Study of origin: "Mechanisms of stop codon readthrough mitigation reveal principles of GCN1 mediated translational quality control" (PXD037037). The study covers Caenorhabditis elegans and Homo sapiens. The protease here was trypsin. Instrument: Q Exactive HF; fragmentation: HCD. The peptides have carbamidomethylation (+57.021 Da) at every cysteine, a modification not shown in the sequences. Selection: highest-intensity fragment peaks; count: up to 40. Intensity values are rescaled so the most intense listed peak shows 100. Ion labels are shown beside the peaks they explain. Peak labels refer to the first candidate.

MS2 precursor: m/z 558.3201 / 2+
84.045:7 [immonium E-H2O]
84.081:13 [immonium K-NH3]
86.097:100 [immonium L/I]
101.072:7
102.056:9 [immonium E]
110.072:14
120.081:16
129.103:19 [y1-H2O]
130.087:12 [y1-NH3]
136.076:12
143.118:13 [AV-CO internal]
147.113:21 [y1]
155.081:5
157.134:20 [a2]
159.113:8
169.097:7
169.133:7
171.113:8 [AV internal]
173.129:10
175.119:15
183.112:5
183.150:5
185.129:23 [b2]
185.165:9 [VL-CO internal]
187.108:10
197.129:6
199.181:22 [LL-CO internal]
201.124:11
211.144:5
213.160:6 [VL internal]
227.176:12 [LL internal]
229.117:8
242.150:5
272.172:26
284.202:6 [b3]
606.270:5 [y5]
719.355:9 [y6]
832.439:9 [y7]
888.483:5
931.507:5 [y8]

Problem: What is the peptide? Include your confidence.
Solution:
1. LAVLLNDTEK, probability 99%

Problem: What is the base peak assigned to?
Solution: Assignment for m/z 86.097: immonium L/I, i.e. the immonium ion of leucine or isoleucine.

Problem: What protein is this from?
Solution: Integrator complex subunit 5 (ints-5, Q9U267, Caenorhabditis elegans), residues 917 to 926.